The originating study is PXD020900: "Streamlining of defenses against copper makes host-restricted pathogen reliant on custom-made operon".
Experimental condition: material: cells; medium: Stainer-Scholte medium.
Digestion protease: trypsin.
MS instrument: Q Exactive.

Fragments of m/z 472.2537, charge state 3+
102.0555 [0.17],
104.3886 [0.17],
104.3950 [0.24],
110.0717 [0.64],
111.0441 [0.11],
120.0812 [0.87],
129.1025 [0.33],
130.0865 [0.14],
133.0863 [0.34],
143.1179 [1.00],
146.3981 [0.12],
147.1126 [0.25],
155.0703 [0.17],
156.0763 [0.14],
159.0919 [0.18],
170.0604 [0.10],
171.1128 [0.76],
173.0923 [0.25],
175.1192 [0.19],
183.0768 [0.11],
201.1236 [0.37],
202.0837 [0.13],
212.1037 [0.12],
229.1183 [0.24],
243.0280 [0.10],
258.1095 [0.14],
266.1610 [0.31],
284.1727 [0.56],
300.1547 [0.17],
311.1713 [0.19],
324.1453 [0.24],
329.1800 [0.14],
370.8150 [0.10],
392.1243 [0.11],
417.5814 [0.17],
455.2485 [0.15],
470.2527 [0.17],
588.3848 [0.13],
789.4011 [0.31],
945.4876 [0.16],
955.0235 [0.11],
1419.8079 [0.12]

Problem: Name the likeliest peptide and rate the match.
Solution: VAVEAGVTAFWHK
Estimated confidence: 99%
Close rivals: none

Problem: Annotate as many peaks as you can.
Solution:
147.11 y1
284.17 y2
789.40 y6
171.11 b2
470.25 b5
945.49 b10
129.10 y1-H2O
130.09 y1-NH3
266.16 y2-H2O
143.12 a2
173.09 int TA
201.12 int VT
229.12 int VE
258.11 int EAG
300.15 int AVE
324.15 int WH
329.18 int AGVT
102.06 imm E
110.07 imm H
120.08 imm F
159.09 imm W